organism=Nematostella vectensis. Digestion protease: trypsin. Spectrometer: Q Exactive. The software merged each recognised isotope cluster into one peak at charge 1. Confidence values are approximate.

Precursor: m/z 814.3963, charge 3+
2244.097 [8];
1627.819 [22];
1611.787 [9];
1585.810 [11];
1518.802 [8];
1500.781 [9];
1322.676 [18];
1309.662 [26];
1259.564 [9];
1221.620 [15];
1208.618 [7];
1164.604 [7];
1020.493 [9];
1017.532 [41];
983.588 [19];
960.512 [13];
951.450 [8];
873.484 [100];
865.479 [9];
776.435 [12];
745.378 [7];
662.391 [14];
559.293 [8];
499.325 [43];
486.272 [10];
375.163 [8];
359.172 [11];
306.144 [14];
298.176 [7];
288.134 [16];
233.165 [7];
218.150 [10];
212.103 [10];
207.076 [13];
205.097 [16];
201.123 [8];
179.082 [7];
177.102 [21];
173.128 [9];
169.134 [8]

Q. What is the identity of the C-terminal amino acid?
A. K (lysine).

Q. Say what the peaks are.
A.
| m/z | ion |
|---|---|
| 218.150 | y2 +AK |
| 499.325 | y5 +PAL |
| 662.391 | y6 +Y |
| 776.435 | y7 +N |
| 873.484 | y8 +P |
| 960.512 | y9 +S |
| 1017.532 | y10 +G |
| 1164.604 | y11 +F |
| 1221.620 | y12 +G |
| 1322.676 | y13 +T |
| 1518.802 | y15 +PV |
| 205.097 | b2 +GF |
| 306.144 | b3 +T |
| 201.123 | y2-NH3 |
| 1500.781 | y15-H2O |
| 288.134 | b3-H2O |
| 359.172 | b4-H2O |
| 1259.564 | b13-H2O |
| 177.102 | a2 |
| 212.103 | int(PN) |
| 298.176 | int(PVT) |

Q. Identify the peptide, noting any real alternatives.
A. GFTASTGWDPVTGFGSPNYPALAK
How sure: very high, 99%
Not ruled out: n/a

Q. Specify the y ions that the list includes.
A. y2, y5, y6, y7, y8, y9, y10, y11, y12, y13 and y15.